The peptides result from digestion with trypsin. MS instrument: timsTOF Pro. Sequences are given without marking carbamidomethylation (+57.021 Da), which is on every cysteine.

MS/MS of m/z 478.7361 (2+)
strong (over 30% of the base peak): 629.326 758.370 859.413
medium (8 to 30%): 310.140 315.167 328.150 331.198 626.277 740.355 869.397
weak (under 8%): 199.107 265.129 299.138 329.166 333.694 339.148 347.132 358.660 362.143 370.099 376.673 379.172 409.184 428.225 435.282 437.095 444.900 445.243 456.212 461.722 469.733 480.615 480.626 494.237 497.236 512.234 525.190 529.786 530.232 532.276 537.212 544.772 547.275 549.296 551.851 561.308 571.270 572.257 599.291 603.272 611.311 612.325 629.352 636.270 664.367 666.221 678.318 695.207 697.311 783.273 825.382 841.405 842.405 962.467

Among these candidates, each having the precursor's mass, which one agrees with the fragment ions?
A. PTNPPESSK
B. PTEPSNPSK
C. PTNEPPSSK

Choose B, PTEPSNPSK. Looking at matched b and y ions, we get 4 for A, 11 for B and 3 for C.

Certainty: firm
Fragment matches: y6 629.326 | y7 758.370 | y8 859.413 | b6 626.277 | y3 331.198 | b3-H2O 310.140 | y7-H2O 740.355 | y6++ 315.167 | b3 328.150 | y6-H2O 611.311 | b5 512.234 | y5 532.276 | precursor-H2O++ 469.733 | y4 445.243 | PSN internal 299.138 | b2 199.107 | y8-H2O 841.405